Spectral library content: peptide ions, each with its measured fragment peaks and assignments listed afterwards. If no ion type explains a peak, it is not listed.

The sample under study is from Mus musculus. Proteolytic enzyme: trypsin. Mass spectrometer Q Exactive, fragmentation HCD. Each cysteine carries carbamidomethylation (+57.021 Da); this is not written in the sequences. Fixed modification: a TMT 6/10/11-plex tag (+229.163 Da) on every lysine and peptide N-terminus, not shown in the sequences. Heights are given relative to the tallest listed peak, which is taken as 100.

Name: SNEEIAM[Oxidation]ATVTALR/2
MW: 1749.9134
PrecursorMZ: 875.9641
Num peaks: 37
112.087 3 R-NH3 immonium
157.109 1 y1-H2O
158.093 8 y1-NH3
175.119 33 y1
230.171 42 tag ion
271.177 6 y2-NH3
288.204 4 y2
289.208 7 a1
317.203 13 b1
342.214 1 y3-NH3
359.240 10 y3
373.136 1 int NEE
403.250 5 a2
431.246 13 b2
443.261 5 y4-NH3
460.289 4 y4
532.295 12 a3
559.357 8 y5
560.288 18 b3
643.377 1 y6-NH3
660.405 4 y6
661.336 11 a4
689.331 35 b4
731.444 8 y7
774.420 11 a5
802.415 20 b5
814.482 8 y8-CH4SO
843.966 100 parent-CH4SO^2
873.452 20 b6
885.516 13 y9-CH4SO
956.489 9 b7-CH4SO
998.602 10 y10-CH4SO
1027.525 5 b8-CH4SO
1127.643 7 y11-CH4SO
1256.683 2 y12-CH4SO
1257.690 2 y12-CH4SO 13C
1370.732 4 y13-CH4SO
Reliability: very strong, 99%